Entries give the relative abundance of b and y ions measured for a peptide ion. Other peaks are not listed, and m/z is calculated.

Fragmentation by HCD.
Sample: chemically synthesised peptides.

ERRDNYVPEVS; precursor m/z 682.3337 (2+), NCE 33
106.050 1 y1
205.118 7 y2
286.151 2 b2
334.161 2 y3
336.165 6 b5²⁺
417.696 22 b6²⁺
431.214 44 y4
442.252 3 b3
467.230 38 b7²⁺
515.757 13 b8²⁺
530.282 3 y5
557.279 8 b4
580.278 100 b9²⁺
617.812 21 y10²⁺
629.812 27 b10²⁺
671.322 2 b5
834.385 3 b6
933.454 9 b7
1078.516 1 y9
1159.549 2 b9

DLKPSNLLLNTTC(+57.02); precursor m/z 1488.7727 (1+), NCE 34
179.048 27 y1
229.118 5 b2
280.096 45 y2
357.213 32 b3
381.144 18 y3
454.266 18 b4
495.187 23 y4
608.271 23 y5
655.341 36 b6
721.355 9 y6
768.425 100 b7
881.509 95 b8
994.593 55 b9
1108.636 23 b10
1132.567 32 y10
1260.662 9 y11

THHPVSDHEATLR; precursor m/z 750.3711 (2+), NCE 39
175.119 9 y1
239.114 67 b2
288.203 2 y2
363.698 2 y6²⁺
376.173 41 b3
389.251 2 y3
460.288 13 y4
464.728 3 y8²⁺
514.262 3 y9²⁺
562.788 16 y10²⁺
589.330 5 y5
631.318 7 y11²⁺
726.389 47 y6
841.416 5 y7
928.448 16 y8
1027.517 10 y9
1124.569 100 y10
1261.628 9 y11

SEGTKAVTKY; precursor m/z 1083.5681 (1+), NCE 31
375.151 21 b4
503.246 17 b5
574.283 74 b6
581.329 17 y5
673.352 100 b7
774.399 24 b8
867.493 14 y8
902.494 23 b9

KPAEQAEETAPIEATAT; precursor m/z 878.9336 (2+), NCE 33
120.066 3 y1
191.103 8 y2
226.155 6 b2
292.150 4 y3
297.192 4 b3
363.187 1 y4
442.211 1 b8²⁺
492.230 2 y5
492.735 6 b9²⁺
528.254 12 b10²⁺
554.293 7 b5
576.780 24 b11²⁺
625.330 9 b6
633.322 7 b12²⁺
697.844 10 b13²⁺
702.367 6 y7
733.362 2 b14²⁺
754.373 11 b7
783.886 1 b15²⁺
819.404 1 b16²⁺
883.416 11 b8
984.463 15 b9
1055.500 100 b10
1152.553 3 b11
1265.637 15 b12
1394.680 4 b13
1465.717 2 b14

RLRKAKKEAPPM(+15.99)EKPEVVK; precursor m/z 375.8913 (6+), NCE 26
147.113 20 y1
246.181 19 y2
251.845 1 b6³⁺
286.176 3 y5²⁺
294.543 11 b7³⁺
337.558 4 b8³⁺
345.250 7 y3
350.224 4 y6²⁺
358.195 1 y9³⁺
361.237 83 b9³⁺
377.264 8 b6²⁺
390.546 1 y10³⁺
393.588 100 b10³⁺
414.745 4 y7²⁺
425.938 15 b11³⁺
441.311 3 b7²⁺
474.292 3 y4
474.950 6 b12³⁺
488.263 18 y8²⁺
505.833 3 b8²⁺
517.964 10 b13³⁺
536.789 9 y9²⁺
541.351 13 b9²⁺
560.663 1 b14³⁺
571.345 23 y5
589.878 3 b10²⁺
636.028 1 b16³⁺
699.440 2 y6
828.483 2 y7

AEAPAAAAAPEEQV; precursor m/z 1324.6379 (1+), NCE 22
375.187 1 y3
440.214 1 b5
511.251 4 b6
582.288 9 b7
601.283 87 y5
653.325 25 b8
672.320 33 y6
724.362 100 b9
743.357 15 y7
814.394 10 y8
821.415 2 b10
885.431 8 y9
950.458 5 b11
1053.521 25 y11
1079.500 14 b12
1124.558 10 y12
1207.559 17 b13

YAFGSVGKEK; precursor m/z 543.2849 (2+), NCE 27
147.113 4 y1
235.108 55 b2
276.155 3 y2
352.701 2 y7²⁺
382.176 6 b3
404.250 2 y3
426.235 72 y8²⁺
439.198 2 b4
461.272 12 y4
461.753 24 y9²⁺
560.340 10 y5
647.372 14 y6
704.394 58 y7
810.414 2 b8
851.462 100 y8
922.499 22 y9
939.457 5 b9

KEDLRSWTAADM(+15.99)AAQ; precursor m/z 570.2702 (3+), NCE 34
147.076 73 y1
218.114 18 y2
373.172 5 b3
458.238 1 b7²⁺
508.762 5 b8²⁺
544.280 15 b9²⁺
579.799 16 b10²⁺
637.312 100 b11²⁺
642.357 2 b5
710.830 33 b12²⁺
746.348 10 b13²⁺
781.867 2 b14²⁺
915.468 3 b7
1087.553 5 b9
1158.590 5 b10
1273.617 9 b11